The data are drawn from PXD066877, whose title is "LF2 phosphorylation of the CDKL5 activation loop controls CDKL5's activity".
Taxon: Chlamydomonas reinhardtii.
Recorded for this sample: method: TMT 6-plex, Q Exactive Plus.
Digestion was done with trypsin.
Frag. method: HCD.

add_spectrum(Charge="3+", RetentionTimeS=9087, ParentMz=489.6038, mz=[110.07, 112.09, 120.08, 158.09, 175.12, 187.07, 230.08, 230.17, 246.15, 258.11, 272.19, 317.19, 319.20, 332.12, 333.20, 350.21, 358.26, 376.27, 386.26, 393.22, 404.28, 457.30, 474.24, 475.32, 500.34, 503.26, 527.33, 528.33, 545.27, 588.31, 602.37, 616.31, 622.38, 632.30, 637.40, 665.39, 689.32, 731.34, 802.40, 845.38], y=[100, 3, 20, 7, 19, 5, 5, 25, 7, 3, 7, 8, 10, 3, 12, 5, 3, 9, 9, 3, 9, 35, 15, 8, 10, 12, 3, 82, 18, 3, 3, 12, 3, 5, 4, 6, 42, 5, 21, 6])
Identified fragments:
ion	m/z
y1 +R	175.12
y2 +A	246.15
y3 +A	317.19
y5 +GE	503.26
y6 +E	632.30
y7 +G	689.32
y8 +L	802.40
b2 +(tmt)-GV	386.26
b3 +A	457.30
b4 +A	528.33
b5 +H	665.39
b5++	333.20
y1-NH3	158.09
a2	358.26
a4	500.34
a5	637.40
int. GE	187.07
int. GEA	258.11
int. AAHL	393.22
imm(H)	110.07
imm(R-NH3)	112.09
intact tag	230.17
Hits: {"(tmt)-GVAAHLGEGEAAR": "very strong, 99%"}
Mods: a TMT 6/10/11-plex tag on the N-terminus
Error: +3.8 ppm
Share of listed intensity explained: 74%
Organism: Chlamydomonas reinhardtii
Neutral mass: 1465.790 Da
Stretches of unproven order: G1-V2, G9-E10